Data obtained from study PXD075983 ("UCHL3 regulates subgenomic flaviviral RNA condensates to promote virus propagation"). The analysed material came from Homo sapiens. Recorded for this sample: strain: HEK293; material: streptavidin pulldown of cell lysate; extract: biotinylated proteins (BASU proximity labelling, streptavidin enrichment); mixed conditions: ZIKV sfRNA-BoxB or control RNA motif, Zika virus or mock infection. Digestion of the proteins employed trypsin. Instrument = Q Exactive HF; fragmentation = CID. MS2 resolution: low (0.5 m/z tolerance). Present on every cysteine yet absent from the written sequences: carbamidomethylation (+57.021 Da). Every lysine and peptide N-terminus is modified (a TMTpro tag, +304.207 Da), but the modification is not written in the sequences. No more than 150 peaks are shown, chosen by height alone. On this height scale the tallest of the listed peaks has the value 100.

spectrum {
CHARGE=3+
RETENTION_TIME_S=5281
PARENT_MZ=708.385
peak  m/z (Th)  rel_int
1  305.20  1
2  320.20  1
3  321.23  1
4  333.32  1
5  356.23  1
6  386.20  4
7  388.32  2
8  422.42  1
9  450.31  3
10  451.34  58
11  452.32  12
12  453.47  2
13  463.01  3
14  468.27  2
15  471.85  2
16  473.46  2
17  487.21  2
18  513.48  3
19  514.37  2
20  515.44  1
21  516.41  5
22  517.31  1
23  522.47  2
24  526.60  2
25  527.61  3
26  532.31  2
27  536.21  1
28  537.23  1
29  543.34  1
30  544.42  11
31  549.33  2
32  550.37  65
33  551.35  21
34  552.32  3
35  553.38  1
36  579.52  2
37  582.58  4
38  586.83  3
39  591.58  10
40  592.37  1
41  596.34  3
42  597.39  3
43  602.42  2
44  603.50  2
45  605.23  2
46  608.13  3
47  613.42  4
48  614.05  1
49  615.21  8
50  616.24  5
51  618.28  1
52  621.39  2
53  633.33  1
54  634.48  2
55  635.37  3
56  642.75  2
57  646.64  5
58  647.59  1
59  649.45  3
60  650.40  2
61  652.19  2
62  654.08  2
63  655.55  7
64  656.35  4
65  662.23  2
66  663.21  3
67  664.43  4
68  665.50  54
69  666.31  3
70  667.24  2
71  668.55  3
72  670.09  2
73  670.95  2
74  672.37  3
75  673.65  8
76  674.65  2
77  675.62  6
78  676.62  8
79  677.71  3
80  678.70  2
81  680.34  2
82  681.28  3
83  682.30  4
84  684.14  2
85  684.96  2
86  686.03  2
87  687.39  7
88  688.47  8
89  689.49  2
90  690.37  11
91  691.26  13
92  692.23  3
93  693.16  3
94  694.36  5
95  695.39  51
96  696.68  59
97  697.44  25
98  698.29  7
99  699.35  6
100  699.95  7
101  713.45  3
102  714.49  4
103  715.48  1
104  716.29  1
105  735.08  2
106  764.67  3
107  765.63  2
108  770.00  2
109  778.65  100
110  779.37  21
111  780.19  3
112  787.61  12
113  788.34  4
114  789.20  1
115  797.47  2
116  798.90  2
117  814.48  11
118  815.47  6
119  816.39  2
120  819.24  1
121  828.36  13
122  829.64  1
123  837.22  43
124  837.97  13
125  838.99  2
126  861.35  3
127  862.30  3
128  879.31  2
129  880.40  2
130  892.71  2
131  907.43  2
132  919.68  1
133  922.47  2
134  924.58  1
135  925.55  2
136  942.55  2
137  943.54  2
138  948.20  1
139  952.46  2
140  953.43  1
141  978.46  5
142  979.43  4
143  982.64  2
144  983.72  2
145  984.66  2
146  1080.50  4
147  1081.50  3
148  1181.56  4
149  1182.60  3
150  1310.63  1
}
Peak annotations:
* 451.34 = y1
* 452.32 = y1 isotope
* 468.27 = b1
* 550.37 = y2
* 551.35 = y2 isotope
* 591.58 = b7^2
* 596.34 = b2
* 695.39 = b3
* 696.68 = b9-18^2
* 713.45 = y3
* 778.65 = b10-18^2
* 787.61 = b10^2
* 814.48 = y4
* 815.47 = y4 isotope
* 828.36 = y11^2 or b11-18^2
* 837.22 = b11^2
* 942.55 = y5
* 943.54 = y5 isotope
* 952.46 = b5
* 953.43 = b5 isotope
* 1080.50 = b6
* 1081.50 = b6 isotope
* 1181.56 = b7
* 1182.60 = b7 isotope
Plausible peptides:
1) YQVPCQTQTYVK	0.99
PTMs: only the fixed ones
Explained intensity: 51%
Backbone bonds with an ion: 10 of 11
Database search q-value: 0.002
From protein: Protein KPLCE (KPLCE, Q5T750)
Protein positions: 58-69